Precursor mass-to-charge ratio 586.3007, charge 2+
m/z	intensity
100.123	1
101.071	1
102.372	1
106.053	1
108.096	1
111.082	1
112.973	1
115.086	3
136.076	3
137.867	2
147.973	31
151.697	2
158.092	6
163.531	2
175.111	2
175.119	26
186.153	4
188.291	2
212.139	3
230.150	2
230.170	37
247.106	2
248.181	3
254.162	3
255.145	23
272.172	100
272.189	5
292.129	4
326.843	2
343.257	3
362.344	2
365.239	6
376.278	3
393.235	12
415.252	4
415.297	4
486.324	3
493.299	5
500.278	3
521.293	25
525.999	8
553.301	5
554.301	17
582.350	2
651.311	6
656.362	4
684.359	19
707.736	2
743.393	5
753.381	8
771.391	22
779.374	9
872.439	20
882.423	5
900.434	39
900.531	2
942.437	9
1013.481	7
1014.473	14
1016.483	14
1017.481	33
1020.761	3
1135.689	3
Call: (tmt)-YQYSEPR
Probability correct: 99%
Mods: a TMT 6/10/11-plex tag on the N-terminus | Precursor mass error: -0.3 ppm | Explained intensity: 65% | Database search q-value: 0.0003 | Protein: AMP deaminase (AMPD3, A0A8C0M8I7) | Location: 447-453 | Residues the ladder does not order: none
Explained peaks: 175.119 -> y1+, 272.172 -> y2+, 651.311 -> y5+, 779.374 -> y6+, 393.235 -> b1+, 521.293 -> b2+, 684.359 -> b3+, 771.391 -> b4+, 900.434 -> b5+, 158.092 -> y1-NH3+, 254.162 -> y2-H2O+, 255.145 -> y2-NH3+, 753.381 -> b4-H2O+, 882.423 -> b5-H2O+, 365.239 -> a1+, 493.299 -> a2+, 656.362 -> a3+, 743.393 -> a4+, 872.439 -> a5+, 292.129 -> internal QY, 101.071 -> imm Q, 136.076 -> imm Y, 230.170 -> tag ion

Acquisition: Sampled organism(s): Canis lupus familiaris. Sample details: strain: MDCK-II. For digestion, trypsin was used. The instrument was Orbitrap Fusion Lumos.